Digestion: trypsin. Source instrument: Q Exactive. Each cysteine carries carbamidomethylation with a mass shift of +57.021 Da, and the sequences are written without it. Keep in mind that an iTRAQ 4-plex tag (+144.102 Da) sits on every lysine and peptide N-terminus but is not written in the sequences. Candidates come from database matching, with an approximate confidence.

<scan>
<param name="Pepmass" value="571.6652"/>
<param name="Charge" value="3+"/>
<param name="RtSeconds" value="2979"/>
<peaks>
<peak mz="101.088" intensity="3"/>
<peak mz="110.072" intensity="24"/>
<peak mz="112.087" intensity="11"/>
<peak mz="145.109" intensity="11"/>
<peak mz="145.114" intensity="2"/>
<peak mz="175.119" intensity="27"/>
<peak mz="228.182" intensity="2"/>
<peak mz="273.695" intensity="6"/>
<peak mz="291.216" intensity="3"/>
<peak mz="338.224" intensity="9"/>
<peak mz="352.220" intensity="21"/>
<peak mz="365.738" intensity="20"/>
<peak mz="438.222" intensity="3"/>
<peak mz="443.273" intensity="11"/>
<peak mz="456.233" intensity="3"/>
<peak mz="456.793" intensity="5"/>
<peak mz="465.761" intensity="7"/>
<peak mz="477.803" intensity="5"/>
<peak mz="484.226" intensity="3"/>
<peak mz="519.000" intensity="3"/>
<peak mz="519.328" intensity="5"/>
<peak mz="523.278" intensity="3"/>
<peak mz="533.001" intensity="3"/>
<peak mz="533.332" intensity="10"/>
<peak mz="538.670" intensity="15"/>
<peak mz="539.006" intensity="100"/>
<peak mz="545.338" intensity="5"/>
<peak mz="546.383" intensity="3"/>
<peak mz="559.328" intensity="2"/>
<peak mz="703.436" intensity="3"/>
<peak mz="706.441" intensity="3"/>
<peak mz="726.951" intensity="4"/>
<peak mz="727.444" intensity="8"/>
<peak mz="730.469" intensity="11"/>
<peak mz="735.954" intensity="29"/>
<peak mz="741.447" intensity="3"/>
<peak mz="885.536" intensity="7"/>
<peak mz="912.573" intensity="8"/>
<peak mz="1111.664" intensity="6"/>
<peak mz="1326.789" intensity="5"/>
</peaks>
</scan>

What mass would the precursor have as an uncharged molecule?
In daltons, 1711.974, from (m/z − 1.00728) × 3.

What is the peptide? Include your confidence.
SKAQLS[Phospho]PSVKR (99%)

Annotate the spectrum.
{"112.087": "immonium R-NH3", "145.109": "cleaved tag", "175.119": "y1", "273.695": "y3^2", "352.220": "b4^2", "365.738": "y5^2", "443.273": "b6-H3PO4^2", "456.793": "y7-H3PO4^2", "539.006": "precursor-H3PO4^3", "546.383": "y3", "703.436": "b4", "730.469": "y5", "885.536": "b6-H3PO4", "912.573": "y7-H3PO4", "1111.664": "y9-H3PO4"}